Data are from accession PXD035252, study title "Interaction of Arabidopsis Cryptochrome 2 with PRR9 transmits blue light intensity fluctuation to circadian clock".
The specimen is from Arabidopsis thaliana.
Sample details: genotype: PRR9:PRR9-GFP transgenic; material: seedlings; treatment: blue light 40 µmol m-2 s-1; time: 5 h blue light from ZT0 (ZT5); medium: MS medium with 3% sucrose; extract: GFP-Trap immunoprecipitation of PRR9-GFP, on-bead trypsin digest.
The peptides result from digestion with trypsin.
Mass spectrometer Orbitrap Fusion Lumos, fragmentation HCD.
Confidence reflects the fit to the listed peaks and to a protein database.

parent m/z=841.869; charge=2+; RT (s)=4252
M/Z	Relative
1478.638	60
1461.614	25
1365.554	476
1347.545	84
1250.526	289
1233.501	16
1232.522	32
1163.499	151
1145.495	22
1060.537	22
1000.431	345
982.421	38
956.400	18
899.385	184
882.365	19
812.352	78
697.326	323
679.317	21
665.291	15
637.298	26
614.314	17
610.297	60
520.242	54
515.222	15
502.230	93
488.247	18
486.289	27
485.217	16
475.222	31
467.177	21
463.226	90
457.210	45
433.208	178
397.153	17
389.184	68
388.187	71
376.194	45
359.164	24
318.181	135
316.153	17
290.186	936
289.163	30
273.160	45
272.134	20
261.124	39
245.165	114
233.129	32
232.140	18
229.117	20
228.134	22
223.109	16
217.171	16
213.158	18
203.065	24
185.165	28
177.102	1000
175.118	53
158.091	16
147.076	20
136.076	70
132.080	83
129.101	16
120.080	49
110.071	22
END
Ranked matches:
1. [+57.0215]-FLDSYTSDSFSSGGR (prob. 0.85)
Modifications: carbamidomethylation on the N-terminus
Calculated mass: 1681.7220 Da
Intensity explained: 85%
Bonds covered: 14 of 14
Observed mass: 1681.723 Da
Residues the ladder does not order: none
Matched peaks: immonium F = 120.08 | immonium Y = 136.08 | y1-NH3 = 158.09 | y1 = 175.12 | a1 = 177.10 | int DS = 203.07 | int LD = 229.12 | y2 = 232.14 | y3-NH3 = 272.13 | y3 = 289.16 | a2 = 290.19 | b2 = 318.18 | y4-NH3 = 359.16 | y4 = 376.19 | b3 = 433.21 | y5 = 463.23 | int DSYT = 467.18 | b4-H2O = 502.23 | b4 = 520.24 | y6 = 610.30 | b5-H2O = 665.29 | y7-H2O = 679.32 | y7 = 697.33 | y8 = 812.35 | y9-NH3 = 882.37 | y9 = 899.39 | y10-H2O = 982.42 | y10 = 1000.43 | y11-H2O = 1145.50 | y11 = 1163.50 | y12-H2O = 1232.52 | y12-NH3 = 1233.50 | y12 = 1250.53 | y13-H2O = 1347.55 | y13 = 1365.55 | y14-NH3 = 1461.61 | y14 = 1478.64